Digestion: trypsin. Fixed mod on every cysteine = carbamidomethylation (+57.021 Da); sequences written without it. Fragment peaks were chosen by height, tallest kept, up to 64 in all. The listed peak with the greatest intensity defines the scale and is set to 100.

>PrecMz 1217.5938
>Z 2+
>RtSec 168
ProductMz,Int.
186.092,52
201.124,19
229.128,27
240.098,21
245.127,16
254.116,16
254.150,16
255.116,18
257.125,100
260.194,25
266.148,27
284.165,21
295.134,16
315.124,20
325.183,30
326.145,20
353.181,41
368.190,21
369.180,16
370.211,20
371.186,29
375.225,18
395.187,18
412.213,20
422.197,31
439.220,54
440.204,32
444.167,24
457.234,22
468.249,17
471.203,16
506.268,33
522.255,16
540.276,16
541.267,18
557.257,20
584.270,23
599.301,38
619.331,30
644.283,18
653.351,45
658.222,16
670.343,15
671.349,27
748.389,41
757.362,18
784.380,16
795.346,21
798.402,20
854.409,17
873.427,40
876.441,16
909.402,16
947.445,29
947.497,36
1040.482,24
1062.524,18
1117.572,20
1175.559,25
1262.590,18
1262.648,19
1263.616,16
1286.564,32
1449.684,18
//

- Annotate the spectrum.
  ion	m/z
y2 +IK	260.194
y3 +D	375.225
y4 +M	506.268
y6 +EL	748.389
y7 +Q	876.441
y8 +A	947.497
y9 +D	1062.524
y11 +SL	1262.648
b3 +NAA	257.125
b4 +L	370.211
b5 +S	457.234
y16-H2O 2+	873.427
b3-NH3	240.098
b4-NH3	353.181
b7-H2O	653.351
a3	229.128

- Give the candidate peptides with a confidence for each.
  * NAALSLTMSPSVSLDAQELMDIK, almost certain

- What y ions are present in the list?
  y2, y3, y4, y6, y7, y8, y9 and y11.

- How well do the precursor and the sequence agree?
  A theoretical m/z of 1217.6138 puts the error at -16.5 ppm.

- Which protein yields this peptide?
  Large ribosomal subunit protein uL1 (rplA, P56029, Helicobacter pylori), residues 212 to 234.